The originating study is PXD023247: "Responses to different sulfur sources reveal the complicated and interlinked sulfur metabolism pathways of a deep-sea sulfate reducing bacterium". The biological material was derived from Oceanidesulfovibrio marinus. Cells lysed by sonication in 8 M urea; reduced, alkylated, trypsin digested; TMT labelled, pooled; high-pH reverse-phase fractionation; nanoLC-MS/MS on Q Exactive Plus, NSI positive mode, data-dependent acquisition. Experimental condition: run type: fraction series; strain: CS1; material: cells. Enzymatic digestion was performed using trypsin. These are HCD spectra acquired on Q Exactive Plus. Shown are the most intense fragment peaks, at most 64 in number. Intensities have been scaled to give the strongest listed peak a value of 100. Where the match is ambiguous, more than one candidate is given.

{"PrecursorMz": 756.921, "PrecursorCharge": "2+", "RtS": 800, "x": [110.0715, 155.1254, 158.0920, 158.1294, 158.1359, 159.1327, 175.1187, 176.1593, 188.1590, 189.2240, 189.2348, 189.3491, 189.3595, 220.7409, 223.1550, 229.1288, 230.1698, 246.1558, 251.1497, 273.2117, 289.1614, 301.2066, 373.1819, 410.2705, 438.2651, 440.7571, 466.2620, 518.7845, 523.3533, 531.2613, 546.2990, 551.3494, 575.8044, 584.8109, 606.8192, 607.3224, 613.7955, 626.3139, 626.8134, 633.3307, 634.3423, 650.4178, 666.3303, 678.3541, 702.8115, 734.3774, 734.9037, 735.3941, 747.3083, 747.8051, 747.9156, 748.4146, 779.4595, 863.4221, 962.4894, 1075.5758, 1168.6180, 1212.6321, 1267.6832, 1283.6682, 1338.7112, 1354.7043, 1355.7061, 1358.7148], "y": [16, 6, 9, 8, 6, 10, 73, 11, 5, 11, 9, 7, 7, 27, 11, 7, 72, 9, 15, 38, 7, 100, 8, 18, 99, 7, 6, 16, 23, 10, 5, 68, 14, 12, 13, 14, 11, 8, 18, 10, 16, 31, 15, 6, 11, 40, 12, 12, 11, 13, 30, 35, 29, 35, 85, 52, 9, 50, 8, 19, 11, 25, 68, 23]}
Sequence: (+229.16)-AHIVETSSNVAR
Est. probability: 0.99
Modified residues: a TMT 6/10/11-plex tag on the N-terminus | Elemental formula: C61[13C]4H110N19[15N]O21 | Monoisotopic mass: 1511.8259 Da | Bonds covered: 10 of 11 | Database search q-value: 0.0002 | Source protein: Type IV pilus secretin PilQ (pilQ, A0A6P1ZIH4) | Protein positions: 262-273 | Taxon: Oceanidesulfovibrio marinus
Peaks accounted for: 110.0715 immonium H, 158.0920 y1-NH3, 175.1187 y1, 223.1550 internal HI-CO, 229.1288 y2-NH3, 230.1698 cleaved tag, 246.1558 y2, 251.1497 internal HI, 273.2117 a1, 301.2066 b1, 410.2705 a2, 438.2651 b2, 440.7571 b6²⁺, 518.7845 b8-H2O²⁺, 523.3533 a3, 546.2990 y5, 551.3494 b3, 575.8044 b9-H2O²⁺, 584.8109 b9²⁺, 606.8192 y11²⁺, 607.3224 y11²⁺ 13C, 633.3307 y6, 634.3423 b10²⁺, 650.4178 b4, 734.3774 y7, 747.9156 precursor-H2O²⁺, 748.4146 precursor-H2O²⁺ 13C, 779.4595 b5, 863.4221 y8, 962.4894 y9, 1075.5758 y10, 1168.6180 b9, 1212.6321 y11, 1267.6832 b10, 1338.7112 b11